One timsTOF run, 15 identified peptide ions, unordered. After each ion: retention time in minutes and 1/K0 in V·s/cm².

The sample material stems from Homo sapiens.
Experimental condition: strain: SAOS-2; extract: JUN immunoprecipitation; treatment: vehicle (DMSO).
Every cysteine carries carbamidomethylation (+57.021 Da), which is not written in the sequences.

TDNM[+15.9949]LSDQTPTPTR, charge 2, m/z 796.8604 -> 1/K0 0.966, RT 21.5 min
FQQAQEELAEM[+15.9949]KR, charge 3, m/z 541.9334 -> 1/K0 0.788, RT 19.1 min
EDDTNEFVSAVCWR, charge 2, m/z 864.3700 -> 1/K0 1.003, RT 65.6 min
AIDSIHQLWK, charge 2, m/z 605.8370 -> 1/K0 0.878, RT 40.2 min
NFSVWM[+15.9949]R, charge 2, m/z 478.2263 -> 1/K0 0.778, RT 35.7 min
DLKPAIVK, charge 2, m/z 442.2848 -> 1/K0 0.831, RT 21.2 min
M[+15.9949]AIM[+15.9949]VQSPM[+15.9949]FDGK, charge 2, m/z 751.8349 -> 1/K0 0.931, RT 37.7 min
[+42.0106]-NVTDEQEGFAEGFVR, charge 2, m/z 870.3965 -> 1/K0 0.998, RT 61.7 min
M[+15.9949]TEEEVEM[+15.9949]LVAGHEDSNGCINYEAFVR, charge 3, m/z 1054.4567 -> 1/K0 1.011, RT 72.8 min
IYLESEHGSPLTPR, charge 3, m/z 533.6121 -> 1/K0 0.805, RT 33.6 min
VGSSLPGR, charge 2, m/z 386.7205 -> 1/K0 0.714, RT 13.4 min
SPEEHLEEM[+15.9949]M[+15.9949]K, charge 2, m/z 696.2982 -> 1/K0 0.916, RT 12.6 min
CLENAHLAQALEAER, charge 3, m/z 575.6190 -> 1/K0 0.815, RT 38.8 min
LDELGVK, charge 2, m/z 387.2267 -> 1/K0 0.708, RT 22.3 min
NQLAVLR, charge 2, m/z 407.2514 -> 1/K0 0.735, RT 24.9 min